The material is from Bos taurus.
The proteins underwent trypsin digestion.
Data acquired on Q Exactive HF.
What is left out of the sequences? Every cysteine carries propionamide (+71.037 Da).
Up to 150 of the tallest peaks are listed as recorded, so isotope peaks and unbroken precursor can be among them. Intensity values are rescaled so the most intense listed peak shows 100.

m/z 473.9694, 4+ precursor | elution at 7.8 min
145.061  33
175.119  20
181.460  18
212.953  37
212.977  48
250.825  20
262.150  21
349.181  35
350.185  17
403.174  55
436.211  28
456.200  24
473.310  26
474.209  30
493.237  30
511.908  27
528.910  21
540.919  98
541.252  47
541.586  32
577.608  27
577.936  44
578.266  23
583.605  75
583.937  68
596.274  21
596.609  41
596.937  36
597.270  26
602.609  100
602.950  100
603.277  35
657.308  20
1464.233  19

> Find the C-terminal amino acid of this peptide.
R (arginine).

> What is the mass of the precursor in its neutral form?
Neutral mass: 1891.848 Da; formula: (m/z − 1.00728) × 4.

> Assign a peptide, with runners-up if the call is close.
SGQSSRGERHGSSSGSSSR - 99%

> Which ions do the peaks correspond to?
[(175.119, "y1"), (262.150, "y2"), (349.181, "y3"), (436.211, "y4"), (493.237, "y5"), (511.908, "y15³⁺"), (540.919, "y16³⁺"), (583.605, "y17³⁺"), (602.609, "y18³⁺"), (145.061, "b2"), (657.308, "b13²⁺"), (350.185, "y3 isotope"), (541.252, "y16³⁺ isotope"), (541.586, "y16³⁺ 2nd isotope"), (583.937, "y17³⁺ isotope")]

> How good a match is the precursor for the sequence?
The m/z calculates to 473.9693, so the error is +0.2 ppm.

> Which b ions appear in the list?
b2 and b13.